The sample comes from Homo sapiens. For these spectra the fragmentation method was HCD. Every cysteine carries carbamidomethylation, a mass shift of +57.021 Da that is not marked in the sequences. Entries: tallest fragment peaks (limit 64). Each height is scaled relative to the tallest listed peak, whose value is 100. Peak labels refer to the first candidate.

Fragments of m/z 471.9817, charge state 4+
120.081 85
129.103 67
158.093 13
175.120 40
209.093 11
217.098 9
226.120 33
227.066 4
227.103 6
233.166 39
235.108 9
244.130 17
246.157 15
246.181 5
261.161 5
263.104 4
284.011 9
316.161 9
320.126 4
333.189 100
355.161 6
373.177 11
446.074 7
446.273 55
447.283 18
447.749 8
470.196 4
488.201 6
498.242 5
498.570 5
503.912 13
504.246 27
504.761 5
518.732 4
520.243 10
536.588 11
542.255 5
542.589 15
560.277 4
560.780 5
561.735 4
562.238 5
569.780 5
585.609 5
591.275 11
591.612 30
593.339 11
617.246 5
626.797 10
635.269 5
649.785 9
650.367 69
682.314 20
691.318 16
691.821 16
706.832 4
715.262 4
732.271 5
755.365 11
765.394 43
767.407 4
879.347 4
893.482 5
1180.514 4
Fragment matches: 333.189 y3+, 120.081 imm F, 650.367 y6+, 446.273 y4+, 765.394 y7+, 175.120 y1+, 233.166 a2+, 682.314 y12-H2O++, 244.130 b4-NH3++, 691.821 y12++ M+1, 691.318 y12++, 246.157 y2+, 503.912 y13+++, 158.093 y1-NH3+, 593.339 y5+, 755.365 y13++, 591.275 y15+++, 520.243 internal-FDKE, 626.797 y11++, 235.108 internal-FD-CO, 316.161 y3-NH3+, 488.201 b8-NH3++, 542.255 y14+++, 893.482 y8+, 560.780 y10-H2O++ M+1, 504.761 y9++, 261.161 b2+, 263.104 internal-FD, 560.277 y10-H2O++, 320.126 internal-DGF
Rank 1: IFDKEDEDKDGFISAR [confident, 99%]
PTMs: none
Chemical formula: C82H125N21O30
Theoretical neutral mass: 1883.8901 Da
Share of listed intensity explained: 65%
Backbone bonds with an ion: 14 of 15
Source protein: Peptidyl-prolyl cis-trans isomerase FKBP14 (FKBP14, Q9NWM8)
Neutral mass: 1883.898 Da